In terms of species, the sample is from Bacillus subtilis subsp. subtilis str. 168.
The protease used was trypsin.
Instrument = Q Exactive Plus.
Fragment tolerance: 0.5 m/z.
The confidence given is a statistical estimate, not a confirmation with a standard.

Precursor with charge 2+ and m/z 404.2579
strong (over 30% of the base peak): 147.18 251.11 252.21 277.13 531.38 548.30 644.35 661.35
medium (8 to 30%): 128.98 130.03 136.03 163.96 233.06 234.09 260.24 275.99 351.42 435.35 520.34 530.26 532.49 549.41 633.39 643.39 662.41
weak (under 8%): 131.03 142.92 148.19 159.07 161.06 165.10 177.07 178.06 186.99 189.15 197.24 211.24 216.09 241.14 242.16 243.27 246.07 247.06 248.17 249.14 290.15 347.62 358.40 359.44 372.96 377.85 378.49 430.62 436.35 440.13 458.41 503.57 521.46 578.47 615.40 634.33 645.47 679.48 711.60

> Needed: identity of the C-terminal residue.
Lysine, i.e. K.

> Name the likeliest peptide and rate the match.
[+26.0157]-HLTGIIK [90%]

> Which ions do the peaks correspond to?
128.98 y1-H2O, 136.03 a1, 147.18 y1, 163.96 b1, 242.16 y2-H2O, 249.14 a2, 260.24 y2, 277.13 b2, 435.35 b4, 436.35 b4+i, 520.34 a5, 530.26 b5-H2O, 531.38 y5, 532.49 y5+i, 548.30 b5, 549.41 b5+i, 633.39 a6, 643.39 b6-H2O, 644.35 y6, 645.47 y6+i, 661.35 b6, 662.41 b6+i